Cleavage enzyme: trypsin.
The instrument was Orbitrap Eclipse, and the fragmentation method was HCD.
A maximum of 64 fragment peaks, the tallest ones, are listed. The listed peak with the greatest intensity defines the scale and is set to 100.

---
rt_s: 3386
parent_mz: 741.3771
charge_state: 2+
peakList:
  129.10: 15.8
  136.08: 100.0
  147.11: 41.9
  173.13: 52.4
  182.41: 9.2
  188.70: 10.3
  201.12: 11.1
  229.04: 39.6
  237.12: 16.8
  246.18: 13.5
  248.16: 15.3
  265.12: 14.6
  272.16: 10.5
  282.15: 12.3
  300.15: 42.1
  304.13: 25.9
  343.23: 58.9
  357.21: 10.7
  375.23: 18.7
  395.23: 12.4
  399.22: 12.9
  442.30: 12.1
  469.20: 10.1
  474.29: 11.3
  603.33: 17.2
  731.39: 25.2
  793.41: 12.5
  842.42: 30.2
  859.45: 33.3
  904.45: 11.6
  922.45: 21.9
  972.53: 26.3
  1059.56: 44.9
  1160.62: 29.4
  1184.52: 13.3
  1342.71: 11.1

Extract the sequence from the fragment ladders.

Taking the precursor at m/z 741.3771 with its charge of 2+, we get a neutral mass of 1480.740 Da.

y ladder as read from the C-terminus, with water plus a proton (19.018) as the base:
y1 147.11: +128.09 = K
y2 246.18: +99.07 = V
y3 375.23: +129.05 = E
y4 474.29: +99.06 = V
y5 603.33: +129.04 = E
y6 731.39: +128.06 = Q
y7 859.45: +128.06 = Q
y8 972.53: +113.08 = L/I
y9 1059.56: +87.03 = S
y10 1160.62: +101.06 = T
Remaining mass between the last y ion and MH+: 321.13 = a stretch of undetermined residues

Partial sequence: [gap 321.13]TSLQQEVEVK. L stands for leucine or isoleucine, which have the same mass.

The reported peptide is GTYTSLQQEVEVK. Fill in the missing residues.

321.13: GTY, 321.132 by calculation
Total: 1480.741 Da calculated, 1480.740 Da from the precursor.

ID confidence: 0.99
Peak labels: Imm-Y at 136.08, internal SL-CO at 173.13, y9 at 1059.56, y1 at 147.11, y7 at 859.45, y7-NH3 at 842.42, y10 at 1160.62, y8 at 972.53, b3-H2O at 304.13, y6 at 731.39, y3 at 375.23, y5 at 603.33, internal TY-CO at 237.12, y1-H2O at 129.10, internal TY at 265.12, y2 at 246.18, y4 at 474.29, internal SL at 201.12, y3-H2O at 357.21